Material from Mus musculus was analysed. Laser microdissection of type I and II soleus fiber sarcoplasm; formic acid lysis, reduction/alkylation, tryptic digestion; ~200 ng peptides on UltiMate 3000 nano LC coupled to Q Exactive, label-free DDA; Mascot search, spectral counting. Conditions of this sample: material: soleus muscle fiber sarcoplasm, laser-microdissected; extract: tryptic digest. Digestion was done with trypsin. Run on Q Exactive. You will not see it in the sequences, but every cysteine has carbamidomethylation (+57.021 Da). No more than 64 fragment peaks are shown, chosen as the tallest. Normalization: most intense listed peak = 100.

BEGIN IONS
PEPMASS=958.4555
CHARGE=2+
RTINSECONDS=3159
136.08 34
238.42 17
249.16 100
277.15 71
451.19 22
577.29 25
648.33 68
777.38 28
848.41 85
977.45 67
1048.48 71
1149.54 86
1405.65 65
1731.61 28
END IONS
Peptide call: YLFSGAQTAEAEASSGGAAK
How sure: 0.90
Chemical formula: C82H126N22O31 | Calculated monoisotopic mass: 1914.8959 Da | Error: +0.3 ppm | Share of listed intensity explained: 91% | Backbone bonds with an ion: 9 of 19 | Precursor neutral mass: 1914.896 Da
Fragment assignments: 136.08 = imm. Y, 249.16 = a2, 277.15 = b2, 577.29 = y7, 648.33 = y8, 777.38 = y9, 848.41 = y10, 977.45 = y11, 1048.48 = y12, 1149.54 = y13, 1405.65 = y16